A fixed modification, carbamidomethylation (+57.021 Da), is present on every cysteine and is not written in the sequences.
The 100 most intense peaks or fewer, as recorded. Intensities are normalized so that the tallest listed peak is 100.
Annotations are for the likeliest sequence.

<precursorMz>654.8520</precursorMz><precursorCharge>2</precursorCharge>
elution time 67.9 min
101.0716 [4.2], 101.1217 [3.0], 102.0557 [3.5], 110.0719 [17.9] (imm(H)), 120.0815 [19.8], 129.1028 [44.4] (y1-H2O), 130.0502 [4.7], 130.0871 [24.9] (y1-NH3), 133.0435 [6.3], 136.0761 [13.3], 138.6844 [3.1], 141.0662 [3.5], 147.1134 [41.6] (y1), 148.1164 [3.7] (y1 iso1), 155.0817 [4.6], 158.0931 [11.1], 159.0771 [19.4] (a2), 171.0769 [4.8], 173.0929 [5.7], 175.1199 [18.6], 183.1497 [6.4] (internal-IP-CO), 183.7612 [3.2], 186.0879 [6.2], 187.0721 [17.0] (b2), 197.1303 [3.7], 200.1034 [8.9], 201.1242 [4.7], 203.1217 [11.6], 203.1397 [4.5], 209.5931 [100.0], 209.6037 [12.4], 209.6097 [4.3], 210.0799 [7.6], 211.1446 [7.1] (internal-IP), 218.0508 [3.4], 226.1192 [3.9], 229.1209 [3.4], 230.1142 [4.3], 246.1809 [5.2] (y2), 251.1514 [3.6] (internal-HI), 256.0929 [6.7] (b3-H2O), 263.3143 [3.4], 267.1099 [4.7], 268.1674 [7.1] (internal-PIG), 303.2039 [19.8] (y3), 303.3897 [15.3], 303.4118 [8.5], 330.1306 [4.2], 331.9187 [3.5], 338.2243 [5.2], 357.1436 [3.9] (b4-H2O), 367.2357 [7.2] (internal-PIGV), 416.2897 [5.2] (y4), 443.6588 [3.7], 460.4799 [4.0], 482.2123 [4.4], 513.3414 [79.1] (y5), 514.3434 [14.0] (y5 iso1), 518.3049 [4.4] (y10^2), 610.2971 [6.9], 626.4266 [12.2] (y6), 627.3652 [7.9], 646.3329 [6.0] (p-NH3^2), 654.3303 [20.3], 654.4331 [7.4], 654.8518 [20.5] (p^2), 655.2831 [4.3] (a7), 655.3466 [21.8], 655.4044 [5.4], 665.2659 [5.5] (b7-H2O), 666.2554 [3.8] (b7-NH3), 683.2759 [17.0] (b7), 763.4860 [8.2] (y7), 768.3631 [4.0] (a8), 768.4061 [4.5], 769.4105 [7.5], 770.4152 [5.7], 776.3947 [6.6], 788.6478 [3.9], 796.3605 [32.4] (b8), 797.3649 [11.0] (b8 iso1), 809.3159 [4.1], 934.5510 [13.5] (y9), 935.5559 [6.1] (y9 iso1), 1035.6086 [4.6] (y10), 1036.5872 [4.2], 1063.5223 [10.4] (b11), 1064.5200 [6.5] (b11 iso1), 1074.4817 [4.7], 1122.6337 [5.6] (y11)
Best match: N(deam)ASTGNHIPIGVK, probability 99%
Modifications: deamidation on N1; Molecular formula: C56H93N17O19; Monoisotopic mass: 1307.6834 Da; Mass error: +4.6 ppm; Intensity explained: 53%; Bonds covered: 10 of 12; Protein match: 10 kDa heat shock protein, mitochondrial (Dmel\CG11267, Q9VU35); Location: 54-66; Residues the ladder does not order: N1-A2, G5-N6

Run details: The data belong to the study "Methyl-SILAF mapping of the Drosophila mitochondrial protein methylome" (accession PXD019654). The sample was sourced from Drosophila melanogaster. The digesting enzyme was trypsin. These are HCD spectra.